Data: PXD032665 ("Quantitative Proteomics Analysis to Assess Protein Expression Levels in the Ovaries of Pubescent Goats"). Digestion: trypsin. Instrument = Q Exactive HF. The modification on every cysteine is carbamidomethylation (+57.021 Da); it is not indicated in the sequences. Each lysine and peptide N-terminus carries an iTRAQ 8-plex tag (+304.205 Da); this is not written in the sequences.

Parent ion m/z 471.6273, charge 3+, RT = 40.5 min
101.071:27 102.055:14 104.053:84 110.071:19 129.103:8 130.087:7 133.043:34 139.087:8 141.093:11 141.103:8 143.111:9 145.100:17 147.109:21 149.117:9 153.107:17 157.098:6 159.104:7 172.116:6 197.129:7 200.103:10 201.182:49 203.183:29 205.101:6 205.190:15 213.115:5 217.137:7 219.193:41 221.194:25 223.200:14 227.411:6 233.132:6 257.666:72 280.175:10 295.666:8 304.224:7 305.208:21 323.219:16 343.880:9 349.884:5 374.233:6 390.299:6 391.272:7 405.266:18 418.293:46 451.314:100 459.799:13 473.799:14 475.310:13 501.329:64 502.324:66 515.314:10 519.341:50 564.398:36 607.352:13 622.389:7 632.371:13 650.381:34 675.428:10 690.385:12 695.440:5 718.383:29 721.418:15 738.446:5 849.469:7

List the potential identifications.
{"LTMAQLK": 0.98}

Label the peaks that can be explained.
451.314,y1
564.398,y2
418.293,b1
519.341,b2
650.381,b3
721.418,b4
849.469,b5
675.428,y3-NH3
501.329,b2-H2O
632.371,b3-H2O
390.299,a1
622.389,a3
101.071,immonium Q
104.053,immonium M
305.208,intact tag

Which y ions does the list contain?
y1 and y2.

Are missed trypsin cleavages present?
Missed cleavages: none.

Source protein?
Signal recognition particle subunit SRP72 (A0A8C2P621), residues 377 to 383; number of other genes with the same peptide: 2.